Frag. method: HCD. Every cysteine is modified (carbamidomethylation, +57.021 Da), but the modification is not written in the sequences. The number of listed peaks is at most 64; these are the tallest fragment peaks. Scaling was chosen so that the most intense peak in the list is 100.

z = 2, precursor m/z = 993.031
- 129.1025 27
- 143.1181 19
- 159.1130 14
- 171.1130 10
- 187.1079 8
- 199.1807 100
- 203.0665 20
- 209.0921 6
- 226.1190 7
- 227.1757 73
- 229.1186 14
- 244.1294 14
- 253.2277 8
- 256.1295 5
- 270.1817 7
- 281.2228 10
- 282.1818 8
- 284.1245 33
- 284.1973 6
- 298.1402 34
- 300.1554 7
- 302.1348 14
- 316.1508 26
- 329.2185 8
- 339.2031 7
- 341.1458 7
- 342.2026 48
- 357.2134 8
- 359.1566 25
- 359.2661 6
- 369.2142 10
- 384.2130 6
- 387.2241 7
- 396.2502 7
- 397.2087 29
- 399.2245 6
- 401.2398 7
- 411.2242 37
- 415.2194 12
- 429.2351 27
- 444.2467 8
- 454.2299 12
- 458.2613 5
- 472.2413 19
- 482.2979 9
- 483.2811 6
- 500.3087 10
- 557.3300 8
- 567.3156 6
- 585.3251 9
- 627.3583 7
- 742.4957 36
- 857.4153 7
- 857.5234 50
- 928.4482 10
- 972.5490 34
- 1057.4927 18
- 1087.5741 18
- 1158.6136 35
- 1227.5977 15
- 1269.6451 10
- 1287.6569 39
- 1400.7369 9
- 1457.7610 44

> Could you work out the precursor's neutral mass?
With 1.00728 as the proton mass, (m/z − 1.00728) × 2 = 1984.047 Da.

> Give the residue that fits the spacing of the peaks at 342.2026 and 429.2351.
The residue mass of serine (S) is 87.0320, which matches the gap of 87.0325.

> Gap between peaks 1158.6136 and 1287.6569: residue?
Here the gap is 129.0433, a match for glutamate (E) with its residue mass of 129.0426.

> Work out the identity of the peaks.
{"a2": 199.1807, "b2": 227.1757, "y7": 857.5234, "b3": 342.2026, "y13": 1457.7610, "y11": 1287.6569, "b4-H2O": 411.2242, "y6": 742.4957, "y10": 1158.6136, "int(LDS-H2O)": 298.1402, "y8": 972.5490, "int(DSV-H2O)": 284.1245, "b4": 429.2351, "int(LDS)": 316.1508, "int(DSVG)": 359.1566, "int(DS)": 203.0665, "int(GI-CO)": 143.1181, "y9": 1087.5741, "int(LD)": 229.1186, "int(DSV)": 302.1348, "int(SVG)": 244.1294, "int(SV-CO)": 159.1130, "int(LDSV)": 415.2194, "int(GI)": 171.1130, "y11-H2O": 1269.6451, "b6": 585.3251, "y12": 1400.7369, "int(SVGI)": 357.2134, "int(SV)": 187.1079, "a6": 557.3300, "a4": 401.2398, "int(SVG-H2O)": 226.1190, "int(GIE)": 300.1554, "int(VGI)": 270.1817, "y3": 359.2661, "int(VGIE)": 399.2245, "b6-H2O": 567.3156}

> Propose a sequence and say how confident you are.
ILDSVGIEADDDRLNKVI, high

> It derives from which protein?
Large ribosomal subunit protein P2 (RPLP2, P05387), residues 26 to 43.

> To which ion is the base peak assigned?
Ion a2 is the peak at m/z 199.1807: the first 2 residues (IL), charge 1+, minus CO.